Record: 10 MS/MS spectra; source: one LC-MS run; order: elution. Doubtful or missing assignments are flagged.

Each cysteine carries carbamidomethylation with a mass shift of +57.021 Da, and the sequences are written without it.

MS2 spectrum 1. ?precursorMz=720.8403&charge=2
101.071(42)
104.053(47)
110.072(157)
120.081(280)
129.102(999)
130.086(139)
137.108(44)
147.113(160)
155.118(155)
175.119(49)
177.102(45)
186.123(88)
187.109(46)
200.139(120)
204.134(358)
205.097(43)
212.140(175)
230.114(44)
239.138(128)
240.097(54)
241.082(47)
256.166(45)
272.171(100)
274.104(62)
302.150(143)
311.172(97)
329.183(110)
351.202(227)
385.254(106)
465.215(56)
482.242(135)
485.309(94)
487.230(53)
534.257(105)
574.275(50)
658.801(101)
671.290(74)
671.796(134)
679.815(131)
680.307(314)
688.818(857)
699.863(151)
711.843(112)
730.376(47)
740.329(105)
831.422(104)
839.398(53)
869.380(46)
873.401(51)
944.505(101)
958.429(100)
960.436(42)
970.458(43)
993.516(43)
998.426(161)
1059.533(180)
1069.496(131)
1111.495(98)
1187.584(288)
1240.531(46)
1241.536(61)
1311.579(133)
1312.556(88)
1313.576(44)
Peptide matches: {"KAELEEEEMFGK as its M+1 isotope": "very strong"}
Monoisotopic mass: 1438.6650 Da
Organism: Nematostella vectensis
Peak labels: 104.053 -> M immonium, 120.081 -> F immonium, 129.102 -> y1-H2O, 130.086 -> y1-NH3, 147.113 -> y1, 186.123 -> y2-H2O, 187.109 -> y2-NH3, 200.139 -> b2, 204.134 -> y2, 311.172 -> b3-H2O, 329.183 -> b3, 351.202 -> y3, 465.215 -> y4-NH3, 482.242 -> y4, 740.329 -> y6, 869.380 -> y7, 958.429 -> b8, 998.426 -> y8, 1111.495 -> y9, 1240.531 -> y10, 1241.536 -> y10+i, 1311.579 -> y11

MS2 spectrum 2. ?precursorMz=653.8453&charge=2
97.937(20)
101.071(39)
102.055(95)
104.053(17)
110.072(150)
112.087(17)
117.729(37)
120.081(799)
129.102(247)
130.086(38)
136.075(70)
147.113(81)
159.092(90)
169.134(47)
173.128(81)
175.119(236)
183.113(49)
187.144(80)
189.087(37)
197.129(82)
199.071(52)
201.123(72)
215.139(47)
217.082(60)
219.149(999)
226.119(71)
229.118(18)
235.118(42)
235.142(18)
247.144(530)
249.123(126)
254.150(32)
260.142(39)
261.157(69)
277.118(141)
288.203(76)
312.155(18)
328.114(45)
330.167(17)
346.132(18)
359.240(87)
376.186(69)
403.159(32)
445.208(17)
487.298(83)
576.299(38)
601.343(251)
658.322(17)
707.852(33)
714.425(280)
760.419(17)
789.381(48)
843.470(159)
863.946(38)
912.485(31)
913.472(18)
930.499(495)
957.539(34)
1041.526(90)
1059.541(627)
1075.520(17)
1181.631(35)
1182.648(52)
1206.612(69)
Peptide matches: {"VFESEINQAIR as its M+1 isotope": "very strong"}
Monoisotopic mass: 1304.6725 Da
Organism: Nematostella vectensis
Peak labels: 101.071 -> Q immonium, 102.055 -> E immonium, 112.087 -> R-NH3 immonium, 120.081 -> F immonium, 175.119 -> y1, 189.087 -> internal ES-CO, 199.071 -> internal ES-H2O, 217.082 -> internal ES, 219.149 -> a2, 247.144 -> b2, 249.123 -> internal FE-CO, 277.118 -> internal FE, 288.203 -> y2, 312.155 -> internal SEI-H2O, 330.167 -> internal SEI, 359.240 -> y3, 376.186 -> b3, 445.208 -> b4-H2O, 487.298 -> y4, 601.343 -> y5, 714.425 -> y6, 843.470 -> y7, 912.485 -> y8-H2O, 913.472 -> y8-NH3, 930.499 -> y8, 1041.526 -> y9-H2O, 1059.541 -> y9, 1206.612 -> y10

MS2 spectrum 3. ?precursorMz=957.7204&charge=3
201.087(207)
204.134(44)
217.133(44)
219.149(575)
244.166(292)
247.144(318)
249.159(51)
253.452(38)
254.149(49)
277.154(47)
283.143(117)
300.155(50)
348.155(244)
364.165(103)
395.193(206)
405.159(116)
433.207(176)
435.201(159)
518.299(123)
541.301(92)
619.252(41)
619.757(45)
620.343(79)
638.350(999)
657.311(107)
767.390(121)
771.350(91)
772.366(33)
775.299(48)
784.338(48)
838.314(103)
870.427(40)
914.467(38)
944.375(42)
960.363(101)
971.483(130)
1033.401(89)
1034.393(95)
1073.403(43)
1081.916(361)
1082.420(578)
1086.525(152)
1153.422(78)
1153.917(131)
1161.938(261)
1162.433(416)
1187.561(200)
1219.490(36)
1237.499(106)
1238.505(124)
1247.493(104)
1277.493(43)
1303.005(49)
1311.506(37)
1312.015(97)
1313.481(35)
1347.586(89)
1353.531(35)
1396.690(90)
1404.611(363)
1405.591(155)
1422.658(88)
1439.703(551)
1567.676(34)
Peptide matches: {"FVEGICPFCNYEDARGDQCDACGK as its M+3 isotope": "moderate", "FVEGICPFCN[Deamidated]YEDARGDQCDACGK as its M+2 isotope": "very weak"}
A deamidated peptide is hard to tell from a heavier isotope of the unmodified one.
Organism: Nematostella vectensis
Peak labels under the best match: 204.134 -> y2, 219.149 -> a2, 247.144 -> b2, 300.155 -> internal EGI, 364.165 -> y3, 405.159 -> internal CPF, 433.207 -> b4, 435.201 -> y4, 619.252 -> y11²⁺, 619.757 -> y11²⁺+i, 838.314 -> y7, 1033.401 -> y17²⁺, 1073.403 -> y18-NH3²⁺, 1081.916 -> y18²⁺, 1082.420 -> y18²⁺+i, 1153.422 -> y19-NH3²⁺, 1153.917 -> y19-NH3²⁺+i, 1161.938 -> y19²⁺, 1162.433 -> y19²⁺+i, 1219.490 -> y11-H2O, 1237.499 -> y11, 1238.505 -> y11+i, 1303.005 -> y22-NH3²⁺, 1311.506 -> y22²⁺, 1312.015 -> y22²⁺+i

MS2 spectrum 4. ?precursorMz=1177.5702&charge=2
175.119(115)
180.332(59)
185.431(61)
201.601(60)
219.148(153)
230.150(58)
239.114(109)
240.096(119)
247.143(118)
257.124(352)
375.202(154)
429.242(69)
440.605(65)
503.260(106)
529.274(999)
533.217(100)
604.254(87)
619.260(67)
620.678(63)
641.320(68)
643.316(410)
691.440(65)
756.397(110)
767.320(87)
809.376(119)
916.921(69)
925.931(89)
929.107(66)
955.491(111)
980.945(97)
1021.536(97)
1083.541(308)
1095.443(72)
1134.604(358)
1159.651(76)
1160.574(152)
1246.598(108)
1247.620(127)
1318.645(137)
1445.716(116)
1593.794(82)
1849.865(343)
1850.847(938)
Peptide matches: {"FVQQPCFQAYQQALNPQER as its M+2 isotope": "very strong"}
Monoisotopic mass: 2351.1117 Da
Organism: Nematostella vectensis
Peak labels: 175.119 -> y1, 219.148 -> a2, 247.143 -> b2, 257.124 -> internal QQ, 375.202 -> b3, 503.260 -> b4, 529.274 -> y4, 533.217 -> internal QPCF, 604.254 -> internal PCFQA, 643.316 -> y5, 756.397 -> y6, 767.320 -> internal PCFQAY, 916.921 -> y15-NH3²⁺, 955.491 -> y8, 980.945 -> y16-NH3²⁺, 1083.541 -> y9, 1246.598 -> y10, 1445.716 -> y12, 1849.865 -> y15

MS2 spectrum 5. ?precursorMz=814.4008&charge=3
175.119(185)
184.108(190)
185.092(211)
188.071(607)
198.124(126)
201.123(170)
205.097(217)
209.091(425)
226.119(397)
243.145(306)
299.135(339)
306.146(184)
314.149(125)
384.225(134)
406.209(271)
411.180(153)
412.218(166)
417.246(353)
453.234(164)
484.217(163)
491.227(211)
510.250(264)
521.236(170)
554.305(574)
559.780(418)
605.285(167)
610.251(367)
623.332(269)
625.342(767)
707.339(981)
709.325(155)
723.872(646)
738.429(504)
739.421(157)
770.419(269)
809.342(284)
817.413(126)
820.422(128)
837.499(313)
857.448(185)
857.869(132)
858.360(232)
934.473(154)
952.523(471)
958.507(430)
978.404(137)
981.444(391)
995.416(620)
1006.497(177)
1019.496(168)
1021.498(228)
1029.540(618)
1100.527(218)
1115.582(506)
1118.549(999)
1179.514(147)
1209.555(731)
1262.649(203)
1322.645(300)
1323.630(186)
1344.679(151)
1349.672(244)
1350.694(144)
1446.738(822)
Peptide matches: {"CLHVINEDIDIPSNLPSSMSAK as its M+1 isotope": "strong"}
Monoisotopic mass: 2439.1774 Da
Organism: Nematostella vectensis
Peak labels: 201.123 -> y2-NH3, 299.135 -> internal PSN, 411.180 -> b3, 412.218 -> internal IPSN, 491.227 -> b8²⁺, 510.250 -> b4, 559.780 -> y11²⁺, 605.285 -> b10²⁺, 623.332 -> b5, 707.339 -> y7, 820.422 -> y8, 934.473 -> y9, 981.444 -> b8, 1006.497 -> y19-H2O²⁺, 1021.498 -> y10, 1118.549 -> y11, 1209.555 -> b10, 1322.645 -> b11

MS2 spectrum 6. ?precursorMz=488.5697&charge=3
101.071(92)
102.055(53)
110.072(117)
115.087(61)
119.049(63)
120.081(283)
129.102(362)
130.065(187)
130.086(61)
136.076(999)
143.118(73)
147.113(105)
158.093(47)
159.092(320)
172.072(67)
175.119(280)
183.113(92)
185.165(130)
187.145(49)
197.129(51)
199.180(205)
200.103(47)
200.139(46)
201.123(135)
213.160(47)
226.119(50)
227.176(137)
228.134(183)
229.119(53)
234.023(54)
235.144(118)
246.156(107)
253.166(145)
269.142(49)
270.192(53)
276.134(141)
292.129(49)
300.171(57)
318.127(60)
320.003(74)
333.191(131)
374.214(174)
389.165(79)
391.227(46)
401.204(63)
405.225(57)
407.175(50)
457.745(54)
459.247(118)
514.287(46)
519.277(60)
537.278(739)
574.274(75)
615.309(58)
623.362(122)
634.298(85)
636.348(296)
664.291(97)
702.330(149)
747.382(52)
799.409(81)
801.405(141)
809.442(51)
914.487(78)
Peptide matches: {"FQMWAYVYQAR as its M+1 isotope": "very strong"}
Monoisotopic mass: 1461.6863 Da
Peak labels: 101.071 -> Q immonium, 120.081 -> F immonium, 136.076 -> Y immonium, 158.093 -> y1-NH3, 159.092 -> W immonium, 175.119 -> y1, 200.103 -> internal QA, 246.156 -> y2, 269.142 -> y4²⁺, 276.134 -> b2, 292.129 -> internal YQ, 318.127 -> internal MW, 374.214 -> y3, 389.165 -> b3-H2O, 407.175 -> b3, 537.278 -> y4, 636.348 -> y5, 664.291 -> b5, 799.409 -> y6

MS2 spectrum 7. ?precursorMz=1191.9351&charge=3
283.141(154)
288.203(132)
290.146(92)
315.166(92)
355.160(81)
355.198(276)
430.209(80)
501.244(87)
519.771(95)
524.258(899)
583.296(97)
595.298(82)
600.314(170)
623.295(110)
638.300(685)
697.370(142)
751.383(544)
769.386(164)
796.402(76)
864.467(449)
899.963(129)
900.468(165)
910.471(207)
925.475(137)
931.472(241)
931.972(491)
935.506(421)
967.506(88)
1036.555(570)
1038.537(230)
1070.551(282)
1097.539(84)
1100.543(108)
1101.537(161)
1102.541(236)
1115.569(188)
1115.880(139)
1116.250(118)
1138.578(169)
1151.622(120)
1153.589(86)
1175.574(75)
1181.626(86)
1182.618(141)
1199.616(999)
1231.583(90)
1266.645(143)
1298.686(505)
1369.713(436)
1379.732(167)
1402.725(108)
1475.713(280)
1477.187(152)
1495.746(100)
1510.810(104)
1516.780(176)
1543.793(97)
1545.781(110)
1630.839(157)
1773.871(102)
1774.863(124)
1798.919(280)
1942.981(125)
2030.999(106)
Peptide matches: {"LDPEKWGVNVQIYSGSPANFAVYTALLNPHDR as its M+2 isotope": "strong"}
Monoisotopic mass: 3570.7896 Da
Organism: Nematostella vectensis
Peak labels: 283.141 -> internal PAN, 290.146 -> y2, 355.198 -> internal PEK, 430.209 -> internal PANF, 501.244 -> internal EKWG, 524.258 -> y4, 600.314 -> y10²⁺, 638.300 -> y5, 697.370 -> internal PEKWGV, 751.383 -> y6, 769.386 -> b6, 864.467 -> y7, 899.963 -> y16²⁺, 900.468 -> y16²⁺+i, 925.475 -> b8, 935.506 -> y8, 1036.555 -> y9, 1138.578 -> b10, 1153.589 -> y21²⁺, 1199.616 -> y10, 1266.645 -> b11, 1298.686 -> y11, 1369.713 -> y12, 1379.732 -> b12, 1516.780 -> y13, 1630.839 -> y14, 1773.871 -> b16, 1774.863 -> b16+i, 1798.919 -> y16, 1942.981 -> y18

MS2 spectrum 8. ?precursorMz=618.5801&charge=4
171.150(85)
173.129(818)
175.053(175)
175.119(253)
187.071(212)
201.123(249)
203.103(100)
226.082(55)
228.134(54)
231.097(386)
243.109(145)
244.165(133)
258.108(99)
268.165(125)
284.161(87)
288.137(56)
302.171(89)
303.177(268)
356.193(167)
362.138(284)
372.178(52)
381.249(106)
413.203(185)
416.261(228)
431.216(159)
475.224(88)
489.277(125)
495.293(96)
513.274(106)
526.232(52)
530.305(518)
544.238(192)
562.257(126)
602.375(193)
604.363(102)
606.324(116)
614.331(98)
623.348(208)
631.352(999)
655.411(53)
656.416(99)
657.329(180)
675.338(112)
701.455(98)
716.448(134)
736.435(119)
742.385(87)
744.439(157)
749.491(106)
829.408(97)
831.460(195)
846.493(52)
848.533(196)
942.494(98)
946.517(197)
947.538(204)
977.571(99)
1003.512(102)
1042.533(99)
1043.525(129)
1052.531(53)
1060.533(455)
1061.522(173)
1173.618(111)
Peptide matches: {"SITEMLPGILNQLGGDSLTNLQR as its M+1 isotope": "very strong"}
Monoisotopic mass: 2469.2897 Da
Organism: Nematostella vectensis
Peak labels: 173.129 -> a2, 175.119 -> y1, 201.123 -> b2, 203.103 -> internal TE-CO, 228.134 -> internal LN, 231.097 -> internal TE, 243.109 -> internal NQ, 268.165 -> internal LPG, 284.161 -> b3-H2O, 302.171 -> b3, 303.177 -> y2, 356.193 -> internal LNQ, 362.138 -> internal TEM, 381.249 -> internal LPGI, 413.203 -> b4-H2O, 416.261 -> y3, 431.216 -> b4, 475.224 -> internal ITEM, 495.293 -> internal PGILN, 513.274 -> y4-NH3, 530.305 -> y4, 544.238 -> b5-H2O, 562.257 -> b5, 614.331 -> y5-NH3, 623.348 -> internal PGILNQ, 631.352 -> y5, 657.329 -> b6-H2O, 675.338 -> b6, 744.439 -> y6, 829.408 -> b8, 831.460 -> y7, 942.494 -> b9, 946.517 -> y18-NH3²⁺, 1003.512 -> y9, 1042.533 -> y10-H2O, 1043.525 -> y10-NH3, 1060.533 -> y10, 1173.618 -> y11

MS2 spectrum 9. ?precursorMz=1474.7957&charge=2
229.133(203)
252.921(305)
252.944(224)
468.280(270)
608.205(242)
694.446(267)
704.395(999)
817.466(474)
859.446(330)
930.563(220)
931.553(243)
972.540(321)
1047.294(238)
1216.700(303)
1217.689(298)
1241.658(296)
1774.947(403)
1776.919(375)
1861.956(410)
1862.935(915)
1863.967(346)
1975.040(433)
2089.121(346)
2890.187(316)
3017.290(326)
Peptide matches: {"YDLPASLVILSESNEVANTLLTQQVTK as its M+2 isotope": "strong"}
Monoisotopic mass: 2945.5597 Da
Organism: Nematostella vectensis
Peak labels: 468.280 -> internal PASLV, 704.395 -> y6, 859.446 -> b8, 930.563 -> y8, 972.540 -> b9, 1216.700 -> y11, 1861.956 -> y17, 1975.040 -> y18

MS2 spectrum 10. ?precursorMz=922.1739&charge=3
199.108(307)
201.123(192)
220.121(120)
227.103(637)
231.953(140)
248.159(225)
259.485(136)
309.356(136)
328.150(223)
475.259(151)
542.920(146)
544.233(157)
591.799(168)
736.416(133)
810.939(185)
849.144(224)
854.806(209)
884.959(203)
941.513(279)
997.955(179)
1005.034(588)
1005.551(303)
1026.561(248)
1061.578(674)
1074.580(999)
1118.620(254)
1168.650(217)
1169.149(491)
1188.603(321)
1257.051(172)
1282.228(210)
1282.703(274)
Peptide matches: {"LSPETILQLFNQLRQEYTNIITK as its M+2 isotope": "strong"}
Monoisotopic mass: 2761.5014 Da
Organism: Nematostella vectensis
Peak labels: 201.123 -> b2, 248.159 -> y2, 328.150 -> internal PET, 736.416 -> b7-H2O, 810.939 -> y13²⁺, 1005.034 -> y16²⁺, 1061.578 -> y17²⁺, 1168.650 -> y19²⁺, 1169.149 -> y19²⁺+i

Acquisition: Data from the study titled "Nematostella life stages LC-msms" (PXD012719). Species of origin: Nematostella vectensis. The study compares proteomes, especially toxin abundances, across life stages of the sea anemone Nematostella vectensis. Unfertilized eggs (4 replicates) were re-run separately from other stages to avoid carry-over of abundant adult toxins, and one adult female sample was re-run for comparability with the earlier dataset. Digest: trypsin. Tandem mass spectra were obtained on Q Exactive by means of HCD fragmentation.